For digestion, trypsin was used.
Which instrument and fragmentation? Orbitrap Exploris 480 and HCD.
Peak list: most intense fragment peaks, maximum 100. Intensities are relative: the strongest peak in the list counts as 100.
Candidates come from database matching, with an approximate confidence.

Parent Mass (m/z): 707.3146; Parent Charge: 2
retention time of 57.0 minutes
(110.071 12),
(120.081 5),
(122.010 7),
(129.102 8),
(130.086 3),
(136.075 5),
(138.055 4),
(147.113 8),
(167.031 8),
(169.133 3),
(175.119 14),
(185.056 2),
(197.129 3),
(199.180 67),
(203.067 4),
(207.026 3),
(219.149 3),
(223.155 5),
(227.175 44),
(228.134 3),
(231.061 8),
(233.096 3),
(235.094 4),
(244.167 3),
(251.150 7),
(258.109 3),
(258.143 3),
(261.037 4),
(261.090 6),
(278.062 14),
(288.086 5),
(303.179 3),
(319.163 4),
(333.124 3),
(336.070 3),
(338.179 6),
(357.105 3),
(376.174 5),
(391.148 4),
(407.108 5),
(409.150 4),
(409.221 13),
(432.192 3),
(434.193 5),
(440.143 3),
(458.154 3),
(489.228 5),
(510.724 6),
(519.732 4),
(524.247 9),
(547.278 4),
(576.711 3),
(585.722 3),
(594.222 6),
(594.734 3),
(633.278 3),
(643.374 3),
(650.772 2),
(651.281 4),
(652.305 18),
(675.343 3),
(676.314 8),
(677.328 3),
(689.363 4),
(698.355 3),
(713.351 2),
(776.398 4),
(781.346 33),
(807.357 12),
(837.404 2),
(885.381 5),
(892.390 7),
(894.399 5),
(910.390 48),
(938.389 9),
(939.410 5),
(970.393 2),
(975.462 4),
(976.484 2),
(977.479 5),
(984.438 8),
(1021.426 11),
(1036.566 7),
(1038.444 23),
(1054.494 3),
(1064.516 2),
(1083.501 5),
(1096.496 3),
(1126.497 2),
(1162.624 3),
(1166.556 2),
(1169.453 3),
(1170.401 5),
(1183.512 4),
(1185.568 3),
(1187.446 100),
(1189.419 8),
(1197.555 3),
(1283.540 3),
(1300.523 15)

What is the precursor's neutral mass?
That works out to 1412.615 Da: (m/z − 1.00728) × 2.

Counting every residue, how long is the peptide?
Residue count: 11.

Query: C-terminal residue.
Arginine, i.e. R.

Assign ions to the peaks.
y1: 175.119
y2: 338.179
y3: 409.221
y4: 524.247
y5: 652.305
y6: 781.346
y7: 910.390
y8: 1038.444
y8²⁺: 519.732
y9: 1187.446
y9²⁺: 594.222
y10: 1300.523
y10²⁺: 650.772
b2: 227.175
b3: 376.174
b5: 633.278
y7-H2O: 892.390
y8-NH3: 1021.426
y8-H2O²⁺: 510.724
y9-H2O: 1169.453
y9-NH3: 1170.401
y9-NH3²⁺: 585.722
a2: 199.180
internal-QE: 258.109
internal-C[+45.9877]Q: 278.062
internal-LC[+45.9877]Q: 391.148
internal-C[+45.9877]QE: 407.108
Y immonium: 136.075

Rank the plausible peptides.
{"ILC[+45.9877]QEEQDAYR": 0.99}